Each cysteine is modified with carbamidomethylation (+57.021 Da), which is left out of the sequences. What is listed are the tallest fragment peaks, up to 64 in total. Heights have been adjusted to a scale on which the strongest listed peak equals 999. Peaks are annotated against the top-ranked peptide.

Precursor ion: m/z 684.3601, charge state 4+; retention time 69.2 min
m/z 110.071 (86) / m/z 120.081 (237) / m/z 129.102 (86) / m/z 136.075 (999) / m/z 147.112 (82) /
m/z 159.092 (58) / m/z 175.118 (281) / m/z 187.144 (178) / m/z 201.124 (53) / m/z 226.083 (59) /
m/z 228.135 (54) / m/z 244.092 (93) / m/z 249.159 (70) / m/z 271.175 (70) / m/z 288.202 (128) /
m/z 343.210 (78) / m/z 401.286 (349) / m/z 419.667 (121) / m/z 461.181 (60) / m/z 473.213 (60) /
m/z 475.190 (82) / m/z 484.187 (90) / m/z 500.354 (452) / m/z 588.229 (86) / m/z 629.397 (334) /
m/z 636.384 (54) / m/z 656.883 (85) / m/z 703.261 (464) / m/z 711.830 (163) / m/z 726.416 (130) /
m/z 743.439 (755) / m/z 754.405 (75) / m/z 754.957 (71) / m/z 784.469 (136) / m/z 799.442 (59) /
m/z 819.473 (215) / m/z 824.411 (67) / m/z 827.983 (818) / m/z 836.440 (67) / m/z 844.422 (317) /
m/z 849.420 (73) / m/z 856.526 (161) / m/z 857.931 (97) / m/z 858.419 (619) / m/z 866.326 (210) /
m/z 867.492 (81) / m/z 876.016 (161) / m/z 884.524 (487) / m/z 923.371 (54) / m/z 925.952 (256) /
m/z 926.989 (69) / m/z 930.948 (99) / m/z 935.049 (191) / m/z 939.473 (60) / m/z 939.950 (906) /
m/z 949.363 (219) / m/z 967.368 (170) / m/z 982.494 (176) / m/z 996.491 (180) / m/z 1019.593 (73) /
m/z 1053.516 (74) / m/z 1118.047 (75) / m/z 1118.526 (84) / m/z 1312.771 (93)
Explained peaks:
ion	m/z
y(1) +R	175.118
y(2) +L	288.202
y(3) +I	401.286
y(4) +V	500.354
y(5) +E	629.397
y(6) +N	743.439
y(7) +L	856.526
y(8) +Y	1019.593
y(11) +PPV	1312.771
y(11)(2+)	656.883
y(13)(2+) +VR	784.469
y(14)(2+) +S	827.983
y(15)(2+) +L	884.524
y(16)(2+) +T	935.049
b(4)	473.213
b(6) +DD	703.261
b(7) +Y	866.326
b(8) +T	967.368
b(8)(2+)	484.187
b(12)(2+)	711.830
b(15)(2+) +PPV	858.419
b(16)(2+) +Y	939.950
b(17)(2+) +L	996.491
b(18)(2+) +N	1053.516
y(2)-NH3	271.175
y(6)-NH3	726.416
y(14)-NH3(2+)	819.473
y(15)-NH3(2+)	876.016
b(8)-H2O	949.363
b(15)-H2O(2+)	849.420
b(16)-H2O(2+)	930.948
LS internal	201.124
NE-H2O internal	226.083
LN internal	228.135
NE internal	244.092
SVR internal	343.210
imm Y	136.075
Likeliest peptide: SNRN(+0.98)DDYTLSVRPPVYLNEVILR
Probability: 55%
Lower-ranked matches: SN(+0.98)RNDDYTLSVRPPVYLNEVILR, probability 40%
These differ only in where the modification sits.
Observed mass: 2733.411 Da

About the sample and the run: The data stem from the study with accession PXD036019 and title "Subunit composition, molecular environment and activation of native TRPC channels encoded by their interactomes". Organisms in this study: Mus musculus and Rattus norvegicus. Sample details: material: brain plasma membrane-enriched fraction; genotype: TRPC1 knockout; treatment: affinity purification with anti-TRPC1 antibodies (1A+1B); extract: solubilised in ComplexioLyte CL-91. Proteolysis was carried out with trypsin.